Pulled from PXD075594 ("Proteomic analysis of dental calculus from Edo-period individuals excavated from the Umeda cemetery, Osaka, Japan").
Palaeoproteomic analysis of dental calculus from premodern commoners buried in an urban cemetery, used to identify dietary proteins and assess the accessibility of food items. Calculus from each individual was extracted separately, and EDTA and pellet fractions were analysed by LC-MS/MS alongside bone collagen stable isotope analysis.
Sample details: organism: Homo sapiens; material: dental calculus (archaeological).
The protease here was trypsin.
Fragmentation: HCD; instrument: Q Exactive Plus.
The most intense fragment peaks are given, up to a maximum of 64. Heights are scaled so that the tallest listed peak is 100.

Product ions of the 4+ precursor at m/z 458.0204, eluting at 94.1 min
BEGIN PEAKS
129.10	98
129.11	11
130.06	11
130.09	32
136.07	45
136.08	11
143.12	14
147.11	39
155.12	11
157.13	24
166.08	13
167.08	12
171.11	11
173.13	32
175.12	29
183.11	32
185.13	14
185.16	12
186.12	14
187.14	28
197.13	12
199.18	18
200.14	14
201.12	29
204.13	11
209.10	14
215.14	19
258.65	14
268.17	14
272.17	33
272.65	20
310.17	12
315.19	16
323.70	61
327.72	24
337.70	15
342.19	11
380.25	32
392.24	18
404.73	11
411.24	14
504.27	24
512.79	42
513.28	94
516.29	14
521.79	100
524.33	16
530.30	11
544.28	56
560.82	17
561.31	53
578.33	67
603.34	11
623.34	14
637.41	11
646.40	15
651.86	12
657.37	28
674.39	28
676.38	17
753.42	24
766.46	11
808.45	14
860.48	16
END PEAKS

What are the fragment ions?
175.12 y1 +R, 272.17 y2 +P, 327.72 y5(2+) +LLR, 392.24 y6(2+) +E, 521.79 y8(2+) +QM, 578.33 y9(2+) +L, 561.31 b4, 674.39 b5 +I, 337.70 b5(2+), 411.24 y3-17, 524.33 y4-17, 637.41 y5-17, 766.46 y6-17, 512.79 y8-18(2+), 513.28 y8-17(2+), 268.17 b2-17, 544.28 b4-17, 272.65 b4-17(2+), 657.37 b5-17, 646.40 a5

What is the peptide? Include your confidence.
KRFEILQMELLRPR
Estimated probability: 99%
Not ruled out: none

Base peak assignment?
The peak at m/z 521.79 is assigned to y8(2+), which represents the last 8 residues (QMELLRPR), charge 2+.

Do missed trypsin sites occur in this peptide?
2, namely after K1 and R2.